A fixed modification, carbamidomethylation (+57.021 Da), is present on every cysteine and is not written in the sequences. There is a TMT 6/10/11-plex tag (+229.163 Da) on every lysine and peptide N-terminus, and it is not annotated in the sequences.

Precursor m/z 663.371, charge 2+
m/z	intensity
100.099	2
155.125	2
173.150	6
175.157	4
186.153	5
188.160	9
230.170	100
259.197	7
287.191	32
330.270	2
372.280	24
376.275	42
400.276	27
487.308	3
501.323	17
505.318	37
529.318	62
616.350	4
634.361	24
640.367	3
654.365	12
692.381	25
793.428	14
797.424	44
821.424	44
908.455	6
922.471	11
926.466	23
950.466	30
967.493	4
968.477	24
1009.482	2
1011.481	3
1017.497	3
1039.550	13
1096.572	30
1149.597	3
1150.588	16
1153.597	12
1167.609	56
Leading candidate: GLEYEEK
Match confidence: confident, 99%
Molecular formula: C54[13C]8H98N10[15N]2O19
Theoretical neutral mass: 1324.7280 Da
Cleavages seen: 6 of 6
Protein match: Aspartyl/glutamyl-tRNA(Asn/Gln) amidotransferase subunit B (gatB, Q9RF06)
Position in protein: 223-229
Taxon: Staphylococcus aureus
Precursor neutral mass: 1324.727 Da
Residues the ladder does not order: none
Annotated peaks:
mz,ion
230.170,tag ion
259.197,a1
287.191,b1
372.280,a2
376.275,y1
400.276,b2
487.308,y2-H2O
501.323,a3
505.318,y2
529.318,b3
616.350,y3-H2O
634.361,y3
654.365,precursor-H2O²⁺
692.381,b4
793.428,a5
797.424,y4
821.424,b5
908.455,y5-H2O
922.471,a6
926.466,y5
950.466,b6
1039.550,y6

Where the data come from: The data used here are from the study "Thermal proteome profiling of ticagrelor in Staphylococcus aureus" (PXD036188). This sample is of Staphylococcus aureus origin. The sample: tmt mix: ticagrelor doses and temperatures (2D thermal proteome profiling). Cleaved with trypsin. Spectrometer: Q Exactive.